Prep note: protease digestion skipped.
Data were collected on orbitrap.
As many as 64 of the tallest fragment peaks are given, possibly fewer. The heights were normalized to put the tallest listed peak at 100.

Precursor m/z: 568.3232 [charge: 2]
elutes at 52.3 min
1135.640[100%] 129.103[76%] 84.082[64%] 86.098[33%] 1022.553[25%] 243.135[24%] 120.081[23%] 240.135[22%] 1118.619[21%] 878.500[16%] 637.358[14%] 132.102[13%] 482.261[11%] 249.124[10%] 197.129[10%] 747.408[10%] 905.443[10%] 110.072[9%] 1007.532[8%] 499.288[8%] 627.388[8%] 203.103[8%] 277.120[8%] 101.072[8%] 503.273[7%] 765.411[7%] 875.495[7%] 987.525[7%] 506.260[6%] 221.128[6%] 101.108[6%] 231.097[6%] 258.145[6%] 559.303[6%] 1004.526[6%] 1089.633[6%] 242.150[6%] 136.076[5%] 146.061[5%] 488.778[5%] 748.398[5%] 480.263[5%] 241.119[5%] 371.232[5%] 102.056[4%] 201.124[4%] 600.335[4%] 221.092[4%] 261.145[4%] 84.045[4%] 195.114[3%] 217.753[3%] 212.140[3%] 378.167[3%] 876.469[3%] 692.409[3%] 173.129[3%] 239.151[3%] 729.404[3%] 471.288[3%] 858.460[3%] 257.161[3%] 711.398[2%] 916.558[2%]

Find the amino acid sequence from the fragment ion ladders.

The precursor, m/z 568.3232 with charge state 2+, has neutral mass 1134.632 Da.

y ions in order from the C-terminus, measured from water plus a proton (19.018):
y1 132.102: +113.084 = L/I
y2 261.145: +129.043 = E
y ion 637.358: +376.213 = a gap, not read here
y ion 765.411: +128.053 = Q
y ion 878.500: +113.089 = L/I
y ion 1007.532: +129.032 = E
Taking the last y ion from MH+ leaves 128.11 = K

In the b series, reading runs from the N-terminus and begins at a proton (1.007):
b2 258.145: +257.138 = a gap, perhaps E + K, or R + T
b3 371.232: +113.087 = L/I
b4 499.288: +128.056 = Q
b5 627.388: +128.100 = K
b7 875.495: +248.107 = a gap, perhaps F + T
b8 1004.526: +129.031 = E
From the last b ion to the whole peptide (MH+ - H2O): 113.10 = L/I

What the steps support is KELQK[248.107]EL; they leave the rest open. Read L as L or I.

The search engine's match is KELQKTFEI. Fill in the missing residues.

Gap 248.107 -> TF (248.116)
The whole peptide comes to 1134.628 Da, against 1134.632 measured.

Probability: 99%
Ions assigned:
mz,ion
84.045,immonium E-H2O
84.082,immonium K-NH3
86.098,immonium L/I
101.072,immonium Q
101.108,a1+
102.056,immonium E
120.081,immonium F
132.102,y1+
240.135,b2-H2O+
241.119,b2-NH3+
243.135,y2-H2O+
258.145,b2+
261.145,y2+
371.232,b3+
378.167,internal TFE
482.261,b4-NH3+
499.288,b4+
506.260,internal KTFE
627.388,b5+
637.358,y5+
711.398,b6-NH3+
747.408,y6-H2O+
748.398,y6-NH3+
765.411,y6+
858.460,b7-NH3+
875.495,b7+
878.500,y7+
987.525,b8-NH3+
1004.526,b8+
1007.532,y8+
1135.640,precursor+